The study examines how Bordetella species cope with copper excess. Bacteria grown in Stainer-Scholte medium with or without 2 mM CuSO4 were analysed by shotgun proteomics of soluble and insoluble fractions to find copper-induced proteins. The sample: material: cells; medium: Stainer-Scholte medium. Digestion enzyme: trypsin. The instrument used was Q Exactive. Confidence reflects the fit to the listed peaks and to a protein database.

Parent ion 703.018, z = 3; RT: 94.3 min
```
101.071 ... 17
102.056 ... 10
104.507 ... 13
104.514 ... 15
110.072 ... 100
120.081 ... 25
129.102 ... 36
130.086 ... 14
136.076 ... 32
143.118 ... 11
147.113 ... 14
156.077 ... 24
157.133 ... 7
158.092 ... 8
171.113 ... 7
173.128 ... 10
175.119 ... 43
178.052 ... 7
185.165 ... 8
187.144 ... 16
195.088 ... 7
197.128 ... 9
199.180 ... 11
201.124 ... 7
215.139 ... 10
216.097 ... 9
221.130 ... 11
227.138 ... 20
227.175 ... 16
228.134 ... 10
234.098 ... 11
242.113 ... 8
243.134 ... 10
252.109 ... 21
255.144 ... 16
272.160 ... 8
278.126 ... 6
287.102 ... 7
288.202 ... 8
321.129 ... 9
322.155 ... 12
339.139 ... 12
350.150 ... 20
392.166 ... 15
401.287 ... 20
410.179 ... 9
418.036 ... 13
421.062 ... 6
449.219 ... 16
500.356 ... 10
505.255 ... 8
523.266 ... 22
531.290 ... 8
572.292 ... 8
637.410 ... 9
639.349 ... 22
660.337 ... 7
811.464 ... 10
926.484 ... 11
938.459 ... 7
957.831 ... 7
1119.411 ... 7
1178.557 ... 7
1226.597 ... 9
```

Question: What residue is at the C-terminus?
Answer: That is arginine (R).

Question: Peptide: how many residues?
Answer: 20 residues long.

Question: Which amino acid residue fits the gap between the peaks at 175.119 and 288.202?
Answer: Gap 113.083: leucine or isoleucine (L/I), residue mass 113.084.

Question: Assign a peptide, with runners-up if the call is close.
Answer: GGHSAIVSTAGNEDC[Propionamide]HVILR
Probability: 0.90

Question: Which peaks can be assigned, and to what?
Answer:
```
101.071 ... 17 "?"
102.056 ... 10 "Imm-E"
104.507 ... 13 "?"
104.514 ... 15 "?"
110.072 ... 100 "Imm-H"
120.081 ... 25 "?"
129.102 ... 36 "?"
130.086 ... 14 "?"
136.076 ... 32 "?"
143.118 ... 11 "?"
147.113 ... 14 "?"
156.077 ... 24 "?"
157.133 ... 7 "?"
158.092 ... 8 "y(1)-NH3+"
171.113 ... 7 "?"
173.128 ... 10 "?"
175.119 ... 43 "y(1)+"
178.052 ... 7 "?"
185.165 ... 8 "?"
187.144 ... 16 "?"
195.088 ... 7 "?"
197.128 ... 9 "?"
199.180 ... 11 "?"
201.124 ... 7 "?"
215.139 ... 10 "?"
216.097 ... 9 "?"
221.130 ... 11 "?"
227.138 ... 20 "?"
227.175 ... 16 "?"
228.134 ... 10 "?"
234.098 ... 11 "b(3)-H2O+"
242.113 ... 8 "?"
243.134 ... 10 "?"
252.109 ... 21 "b(3)+"
255.144 ... 16 "?"
272.160 ... 8 "internal SAI"
278.126 ... 6 "?"
287.102 ... 7 "?"
288.202 ... 8 "y(2)+"
321.129 ... 9 "b(4)-H2O+"
322.155 ... 12 "?"
339.139 ... 12 "b(4)+"
350.150 ... 20 "?"
392.166 ... 15 "b(5)-H2O+"
401.287 ... 20 "y(3)+"
410.179 ... 9 "b(5)+"
418.036 ... 13 "?"
421.062 ... 6 "?"
449.219 ... 16 "?"
500.356 ... 10 "y(4)+"
505.255 ... 8 "b(6)-H2O+"
523.266 ... 22 "b(6)+"
531.290 ... 8 "?"
572.292 ... 8 "?"
637.410 ... 9 "y(5)+"
639.349 ... 22 "?"
660.337 ... 7 "?"
811.464 ... 10 "y(6)+"
926.484 ... 11 "y(7)+"
938.459 ... 7 "b(11)+"
957.831 ... 7 "?"
1119.411 ... 7 "?"
1178.557 ... 7 "?"
1226.597 ... 9 "y(10)+"
```

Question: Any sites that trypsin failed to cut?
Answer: There are none.